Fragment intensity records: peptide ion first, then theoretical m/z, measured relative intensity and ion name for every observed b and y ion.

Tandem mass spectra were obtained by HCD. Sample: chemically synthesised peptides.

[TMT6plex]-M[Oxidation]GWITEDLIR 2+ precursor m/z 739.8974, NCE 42
175.119 100 y1
288.203 10 y2
377.206 3 b1
401.287 92 y3
434.227 2 b2
516.314 16 y4
620.306 5 b3
645.357 7 y5
733.390 3 b4
746.404 6 y6
859.488 5 y7
1045.568 3 y8
1078.508 3 b7
1102.589 14 y9

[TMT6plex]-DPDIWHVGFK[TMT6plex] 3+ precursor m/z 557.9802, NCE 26
345.197 10 b1
376.276 8 y1
408.750 26 y5^2
497.253 82 b6^2
501.790 4 y6^2
523.344 12 y2
546.787 38 b7^2
557.277 22 b3
575.298 12 b8^2
580.366 100 y3
648.832 3 b9^2
664.372 7 y9^2
670.361 21 b4
679.434 45 y4
816.493 7 y5
856.440 38 b5
993.499 1 b6

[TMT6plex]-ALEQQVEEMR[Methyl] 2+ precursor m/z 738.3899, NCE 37
189.135 92 y1
301.207 82 b1
320.175 100 y2
414.291 43 b2
449.218 28 y3
543.334 64 b3
578.260 7 y4
671.393 33 b4
677.329 14 y5
799.451 59 b5
805.387 11 y6
898.520 23 b6
933.446 14 y7
1027.562 27 b7
1062.488 17 y8
1156.605 28 b8
1175.573 21 y9
1287.645 10 b9

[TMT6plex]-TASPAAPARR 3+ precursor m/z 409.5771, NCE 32
175.119 55 y1
250.159 44 y4^2
285.677 10 y5^2
331.220 7 y2
369.722 14 y7^2
402.257 26 y3
413.238 6 y8^2
448.757 5 y9^2
489.287 100 b3
499.310 44 y4
526.806 8 b9^2
570.347 11 y5
641.384 7 y6
657.377 65 b5
728.414 21 b6
738.437 5 y7
825.469 4 y8
896.506 4 y9

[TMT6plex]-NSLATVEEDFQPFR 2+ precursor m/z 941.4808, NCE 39
175.119 30 y1
322.187 2 y2
344.213 41 b1
419.240 31 y3
431.245 52 b2
544.329 37 b3
547.299 7 y4
615.366 38 b4
694.367 100 y5
716.414 32 b5
809.394 15 y6
815.482 15 b6
938.437 13 y7
944.525 12 b7
1067.479 8 y8
1073.568 6 b8
1166.548 8 y9
1188.595 28 b9
1267.595 14 y10
1335.663 5 b10
1338.632 16 y11
1451.717 6 y12
1463.722 4 b11
1538.749 7 y13
1707.843 3 b13

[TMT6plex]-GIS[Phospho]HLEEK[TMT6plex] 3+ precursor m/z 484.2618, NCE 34
287.192 3 b1
352.670 11 b4^2
374.226 4 y4^2
376.276 39 y1
400.276 10 b2
442.756 2 y5^2
473.733 1 b6^2
505.318 64 y2
634.361 100 y3
704.333 1 b4
747.445 21 y4

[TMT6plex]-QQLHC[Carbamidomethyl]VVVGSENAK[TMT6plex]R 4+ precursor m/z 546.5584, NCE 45
175.119 33 y1
178.130 1 y2^3
302.211 1 y3^2
358.229 42 b1
359.232 15 y4^2
368.719 18 b4^2
423.753 2 y5^2
448.734 13 b5^2
467.269 2 y6^2
486.287 100 b2
495.780 11 y7^2
498.268 4 b6^2
532.377 2 y2
545.314 20 y8^2
594.849 14 y9^2
599.371 63 b3
644.383 6 y10^2
724.398 5 y11^2
736.430 11 b4
846.500 2 y5
933.531 8 y6
990.553 17 y7
1089.621 9 y8
1188.690 4 y9

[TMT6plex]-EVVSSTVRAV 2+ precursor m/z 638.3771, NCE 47
118.086 8 y1
189.123 10 y2
345.224 16 y3
359.213 100 b1
444.293 8 y4
458.281 63 b2
544.319 4 b8^2
545.341 3 y5
557.350 35 b3
579.838 1 b9^2
632.373 4 y6
644.382 21 b4
719.405 10 y7
731.414 15 b5
818.473 10 y8
832.461 10 b6
917.541 9 y9
931.530 3 b7

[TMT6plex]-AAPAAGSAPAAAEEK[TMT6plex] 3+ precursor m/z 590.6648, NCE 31
301.207 3 b1
353.203 3 y4^2
372.244 12 b2
376.276 40 y1
472.766 100 y7^2
505.318 46 y2
508.285 3 y8^2
540.334 31 b4
611.371 13 b5
634.361 55 y3
668.393 18 b6
705.398 53 y4
755.425 28 b7
776.435 37 y5
826.462 99 b8
847.472 12 y6
944.525 55 y7
994.552 4 b10

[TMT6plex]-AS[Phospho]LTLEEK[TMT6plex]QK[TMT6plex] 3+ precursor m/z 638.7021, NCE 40
301.207 86 b1
376.276 100 y1
431.300 59 y3^2
468.206 7 b2
495.821 49 y4^2
504.334 48 y2
560.342 26 y5^2
616.884 28 y6^2
667.408 31 y7^2
723.950 24 y8^2
861.592 8 y3
990.635 6 y4
1119.677 25 y5

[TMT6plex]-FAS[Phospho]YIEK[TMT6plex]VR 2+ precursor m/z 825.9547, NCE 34
175.119 70 y1
274.187 11 y2
377.239 100 b1
448.276 72 b2
518.821 13 y6^2
631.445 58 y3
738.899 7 b8^2
760.488 25 y4
873.572 17 y5
1036.635 52 y6
1203.634 6 y7

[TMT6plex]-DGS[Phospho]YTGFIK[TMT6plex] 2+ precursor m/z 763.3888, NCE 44
345.197 83 b1
376.276 100 y1
402.219 35 b2
489.360 35 y2
636.428 12 y3
693.450 22 y4
794.497 11 y5

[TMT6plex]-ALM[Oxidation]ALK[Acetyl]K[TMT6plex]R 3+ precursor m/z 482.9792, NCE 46
175.119 92 y1
266.692 10 y2^2
301.207 100 b1
351.745 7 y3^2
408.287 13 y4^2
414.291 99 b2
443.805 49 y5^2
532.377 7 y2
561.327 19 b3
632.364 10 b4
702.482 5 y3
886.604 8 y5